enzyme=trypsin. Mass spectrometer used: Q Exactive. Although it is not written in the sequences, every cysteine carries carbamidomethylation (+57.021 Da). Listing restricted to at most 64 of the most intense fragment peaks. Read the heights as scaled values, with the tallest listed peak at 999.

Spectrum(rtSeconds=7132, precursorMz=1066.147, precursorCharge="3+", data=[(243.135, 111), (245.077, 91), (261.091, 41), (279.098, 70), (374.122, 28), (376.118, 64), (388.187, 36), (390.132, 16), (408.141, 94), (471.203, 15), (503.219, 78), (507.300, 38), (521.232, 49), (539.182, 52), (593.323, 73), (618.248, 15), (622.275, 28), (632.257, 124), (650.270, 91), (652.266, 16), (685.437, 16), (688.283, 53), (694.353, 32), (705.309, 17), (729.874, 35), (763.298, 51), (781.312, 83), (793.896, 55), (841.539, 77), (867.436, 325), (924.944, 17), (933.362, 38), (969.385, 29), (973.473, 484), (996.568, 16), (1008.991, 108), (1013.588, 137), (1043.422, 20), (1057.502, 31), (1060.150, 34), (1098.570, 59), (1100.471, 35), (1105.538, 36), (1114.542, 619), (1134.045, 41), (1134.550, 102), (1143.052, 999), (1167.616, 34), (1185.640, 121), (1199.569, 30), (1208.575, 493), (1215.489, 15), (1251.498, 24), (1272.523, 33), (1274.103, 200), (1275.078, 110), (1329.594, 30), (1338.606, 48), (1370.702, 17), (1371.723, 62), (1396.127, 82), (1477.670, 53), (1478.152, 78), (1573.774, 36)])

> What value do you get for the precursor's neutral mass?
3195.419 Da = 3 × (m/z − 1.00728).

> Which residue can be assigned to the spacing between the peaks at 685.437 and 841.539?
Between the peaks lies a gap of 156.102, matching arginine (R), for which the residue mass is 156.101.

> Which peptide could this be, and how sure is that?
ELYDEMMGPNAPDFGAASDGDGDRNLIIGR, probability 0.99

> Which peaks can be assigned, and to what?
y23^2 = 1143.052; y22^2 = 1114.542; y24^2 = 1208.575; y19^2 = 973.473; y17^2 = 867.436; y25^2 = 1274.103; y9 = 1013.588; b5-H2O = 632.257; y11 = 1185.640; b2 = 243.135; y20^2 = 1008.991; y23-NH3^2 = 1134.550; internal-YDE = 408.141; b5 = 650.270; internal-DE = 245.077; b6 = 781.312; y27^2 = 1396.127; b4-H2O = 503.219; y7 = 841.539; y11^2 = 593.323; internal-YD = 279.098; internal-DEM = 376.118; y16^2 = 793.896; y28^2 = 1477.670; internal-YDEM = 539.182; b6-H2O = 763.298; b4 = 521.232; y26^2 = 1338.606; y23-H2O^2 = 1134.045; internal-EM = 261.091; y9^2 = 507.300; b3-H2O = 388.187; y22-H2O^2 = 1105.538; y14^2 = 729.874; parent-H2O^3 = 1060.150; y11-H2O = 1167.616; y13^2 = 694.353; y21-NH3^2 = 1057.502; y26-H2O^2 = 1329.594; y24-H2O^2 = 1199.569; a5 = 622.275; b11 = 1251.498; y18^2 = 924.944; y9-NH3 = 996.568; internal-YDE-H2O = 390.132; y6 = 685.437

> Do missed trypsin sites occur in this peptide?
Missed cleavages: 1; C-terminal to R24.